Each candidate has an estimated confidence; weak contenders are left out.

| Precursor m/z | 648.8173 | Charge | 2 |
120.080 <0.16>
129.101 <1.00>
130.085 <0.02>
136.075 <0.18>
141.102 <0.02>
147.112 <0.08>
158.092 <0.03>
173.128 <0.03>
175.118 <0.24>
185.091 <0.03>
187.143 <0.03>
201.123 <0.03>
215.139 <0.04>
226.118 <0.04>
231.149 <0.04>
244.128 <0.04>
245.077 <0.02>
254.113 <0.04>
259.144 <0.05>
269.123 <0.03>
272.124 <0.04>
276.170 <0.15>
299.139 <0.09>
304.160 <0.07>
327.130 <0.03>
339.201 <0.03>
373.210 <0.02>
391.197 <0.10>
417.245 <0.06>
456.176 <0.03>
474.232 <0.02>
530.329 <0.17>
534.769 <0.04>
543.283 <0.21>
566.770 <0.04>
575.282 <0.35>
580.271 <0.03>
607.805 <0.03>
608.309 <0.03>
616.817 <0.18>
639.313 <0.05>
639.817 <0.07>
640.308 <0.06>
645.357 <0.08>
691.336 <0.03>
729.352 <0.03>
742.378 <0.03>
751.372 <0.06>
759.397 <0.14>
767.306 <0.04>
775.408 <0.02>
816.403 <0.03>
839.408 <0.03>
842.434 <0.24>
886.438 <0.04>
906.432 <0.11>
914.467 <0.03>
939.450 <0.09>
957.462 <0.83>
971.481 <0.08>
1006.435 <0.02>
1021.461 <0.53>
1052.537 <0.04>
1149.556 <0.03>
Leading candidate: FKDM[Oxidation]NDIIER, probability 99%
Molecular formula: C55H89N15O19S
Precursor error: +1.6 ppm
Intensity explained: 60%
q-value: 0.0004
Annotation: 957.462 is y8-CH4SO, 1021.461 is y8, 575.282 is y9 2+, 175.118 is y1, 842.434 is y7-CH4SO, 543.283 is y9-CH4SO 2+, 616.817 is precursor-CH4SO 2+, 530.329 is y4, 120.080 is imm F, 276.170 is b2, 759.397 is y6, 906.432 is y7, 391.197 is b3, 645.357 is y5, 304.160 is y2, 417.245 is y3, 640.308 is precursor-NH3 2+, 259.144 is b2-NH3, 566.770 is y9-NH3 2+, 767.306 is b6, 742.378 is y6-NH3, 1149.556 is y9, 158.092 is y1-NH3, 474.232 is b4-CH4SO

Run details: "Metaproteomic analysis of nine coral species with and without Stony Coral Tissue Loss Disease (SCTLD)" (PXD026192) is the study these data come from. Sample details: organism: Dichocoenia stokesii; material: coral nubbin (tissue with skeleton). Digested with trypsin. Run on Orbitrap Fusion Lumos.